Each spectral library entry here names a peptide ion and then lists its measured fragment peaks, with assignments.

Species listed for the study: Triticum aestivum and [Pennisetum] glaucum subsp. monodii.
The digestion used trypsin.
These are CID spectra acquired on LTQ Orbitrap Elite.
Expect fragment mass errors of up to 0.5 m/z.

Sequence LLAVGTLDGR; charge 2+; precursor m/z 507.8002
175.08	11	y1
199.03	27	a2
215.18	7	y2-NH3
227.04	34	b2
228.18	5	?
284.07	6	?
288.11	4	?
298.06	31	b3
299.00	7	?
336.18	4	?
342.16	5	?
347.05	10	y3
369.26	30	a4
370.18	6	?
379.36	5	?
385.69	14	y8-H2O 2+
392.34	4	?
393.35	5	?
394.94	8	?
397.26	24	b4
401.33	13	?
421.33	4	?
428.28	5	?
442.35	5	?
447.13	8	?
450.27	5	?
454.29	7	b5
460.25	14	y4
461.22	5	y4 isotope
464.32	8	?
465.60	4	?
469.33	5	?
471.21	5	?
472.21	4	?
477.79	8	?
479.53	4	?
516.46	5	?
555.23	5	?
561.32	17	y5
562.16	6	y5 isotope
571.44	4	?
573.28	4	?
588.34	10	?
589.50	4	?
597.27	5	?
600.32	10	y6-H2O
602.46	5	?
614.46	8	?
618.34	100	y6
619.35	27	y6 isotope
640.43	4	a7
699.33	4	y7-H2O
701.53	6	?
717.40	24	y7
718.44	7	y7 isotope
765.69	4	?
770.33	13	y8-H2O
771.45	6	?
785.44	4	?
788.49	73	y8
789.49	15	y8 isotope
800.48	8	?
801.49	4	?
840.61	4	b9
Confidence: 99%

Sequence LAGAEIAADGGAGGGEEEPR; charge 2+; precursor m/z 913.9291
322.34	11	?
382.45	11	?
388.35	9	?
396.32	13	?
412.28	9	?
413.15	12	?
414.21	14	a5
425.42	9	?
442.25	11	b5
466.22	24	?
467.19	16	?
480.38	9	?
482.52	10	?
484.33	14	?
510.29	13	?
530.36	12	y4
543.54	10	?
567.33	21	?
568.28	8	?
571.47	11	?
627.54	9	?
638.45	11	?
639.52	12	?
716.31	11	y6
738.46	14	?
739.47	11	?
773.38	24	y7
783.43	10	?
812.45	16	b9
813.50	13	?
830.40	53	y8
831.60	9	y8 isotope
849.46	100	?
850.37	45	?
851.54	14	?
853.47	8	?
854.67	10	?
858.68	13	?
866.25	11	?
867.68	13	?
869.40	70	b10
870.47	52	?
871.74	57	?
877.47	9	?
883.48	34	?
884.41	9	?
885.42	9	?
958.64	15	?
995.73	11	?
1015.46	52	y11
1016.46	17	y11 isotope
1055.00	10	?
1130.55	48	y12
1131.64	19	y12 isotope
1154.84	15	?
1189.08	15	?
1201.54	45	y13
1202.59	23	y13 isotope
1272.54	27	y14
1273.61	21	y14 isotope
1386.00	11	?
1427.37	9	?
1555.75	15	b18
1557.22	12	?
Confidence: 99%

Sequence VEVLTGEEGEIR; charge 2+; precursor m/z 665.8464
274.12	37	?
328.14	21	b3
474.25	24	y4
525.57	18	?
527.88	16	?
542.81	35	?
550.26	19	?
551.30	23	?
554.25	26	?
556.45	18	?
559.53	18	?
567.25	16	?
568.88	29	?
575.16	17	?
583.55	25	?
589.47	21	?
599.34	19	b6
601.37	38	?
602.62	20	?
603.39	20	?
604.43	18	?
605.47	26	?
608.69	30	?
610.41	19	?
613.12	20	?
616.56	20	y11 2+
618.48	32	?
622.41	42	?
623.42	38	?
624.42	16	?
626.55	17	?
629.86	92	?
631.29	25	?
632.45	22	?
634.14	36	?
635.44	29	?
636.36	28	?
637.19	18	?
638.33	21	?
671.95	21	?
673.61	26	?
678.24	21	?
682.03	34	?
683.06	24	?
688.27	21	?
689.44	22	?
697.13	16	?
698.21	16	?
702.75	36	?
711.15	21	?
714.49	17	?
721.14	18	?
728.63	18	b7
733.44	19	?
734.56	16	?
774.66	56	?
789.51	100	y7
790.57	19	y7 isotope
839.69	59	?
888.73	38	?
890.48	92	y8
891.45	21	y8 isotope
1003.57	35	y9
1102.62	23	y10
Confidence: 99%

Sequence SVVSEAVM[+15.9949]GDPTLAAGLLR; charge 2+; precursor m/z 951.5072
458.33	17	y4
459.34	6	y4 isotope
466.28	6	?
529.31	16	y5
530.45	8	?
555.40	13	b6-H2O
600.44	30	y6
601.25	15	y6 isotope
654.31	12	b7-H2O
672.40	12	b7
702.49	6	?
706.38	6	?
713.51	6	y7
766.57	6	?
783.50	6	?
801.58	16	?
802.45	9	?
809.67	11	?
819.61	10	b8
851.01	6	?
859.09	10	?
868.27	8	?
876.60	11	?
880.66	8	?
893.79	13	?
899.19	8	y18-H2O 2+
908.38	14	?
909.45	9	?
911.64	100	y9
912.65	41	y9 isotope
913.61	12	?
916.75	6	?
917.83	7	?
919.12	6	?
919.72	10	?
920.46	8	?
974.36	7	?
991.48	18	b10
992.49	7	b10 isotope
1026.61	18	y10
1027.74	7	y10 isotope
1083.67	54	y11
1084.73	44	y11 isotope
1085.76	12	?
1118.67	5	?
1166.69	8	?
1170.12	6	?
1230.66	45	y12
1231.67	26	y12 isotope
1232.77	14	?
1285.65	5	b13-NH3
1302.63	14	b13
1303.71	6	b13 isotope
1329.75	14	y13
1330.75	9	y13 isotope
1357.73	6	?
1373.25	6	?
1374.76	13	?
1400.87	16	y14
1401.91	11	y14 isotope
1444.60	9	b15
1445.77	18	?
1728.79	9	?
1730.07	5	?
Confidence: 99%